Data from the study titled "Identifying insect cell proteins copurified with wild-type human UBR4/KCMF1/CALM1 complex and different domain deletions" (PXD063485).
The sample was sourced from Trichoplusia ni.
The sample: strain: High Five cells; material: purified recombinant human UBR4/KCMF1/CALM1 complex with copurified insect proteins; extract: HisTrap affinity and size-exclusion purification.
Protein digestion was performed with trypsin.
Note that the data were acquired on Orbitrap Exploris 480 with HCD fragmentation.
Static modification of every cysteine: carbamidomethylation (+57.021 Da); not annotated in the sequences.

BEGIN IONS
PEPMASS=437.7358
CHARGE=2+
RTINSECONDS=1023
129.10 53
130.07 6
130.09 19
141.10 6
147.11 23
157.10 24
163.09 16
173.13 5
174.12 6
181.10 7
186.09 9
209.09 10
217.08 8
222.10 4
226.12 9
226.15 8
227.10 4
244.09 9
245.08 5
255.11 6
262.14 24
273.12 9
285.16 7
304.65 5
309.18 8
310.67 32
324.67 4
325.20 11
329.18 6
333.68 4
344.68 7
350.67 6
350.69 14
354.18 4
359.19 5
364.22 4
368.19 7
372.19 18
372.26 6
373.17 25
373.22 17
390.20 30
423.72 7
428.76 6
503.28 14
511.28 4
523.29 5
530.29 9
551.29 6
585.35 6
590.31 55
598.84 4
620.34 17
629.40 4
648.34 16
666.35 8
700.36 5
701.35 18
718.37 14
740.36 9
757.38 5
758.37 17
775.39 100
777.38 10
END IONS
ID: VGQSIQDK 99%
Mods: none | Molecular formula: C36H63N11O14 | Matched intensity: 61% | Backbone bonds with an ion: 7 of 7 | Source protein: Ankyrin-1-like isoform X1 (LOC113497879, A0A7E5VYS0) | Precursor neutral mass: 873.457 Da | Order taken from the database: none
Peaks accounted for:
- a2, 129.10
- y1-NH3, 130.09
- y1, 147.11
- b2, 157.10
- int GQ, 186.09
- int QD, 244.09
- int GQS-H2O, 255.11
- y2, 262.14
- int GQS, 273.12
- b3, 285.16
- int QSI, 329.18
- y6-H2O 2+, 350.69
- b4-H2O, 354.18
- b4, 372.19
- y3-NH3, 373.17
- y3, 390.20
- y4, 503.28
- y5, 590.31
- y6-H2O, 700.36
- y6-NH3, 701.35
- y6, 718.37
- y7-H2O, 757.38
- y7-NH3, 758.37
- y7, 775.39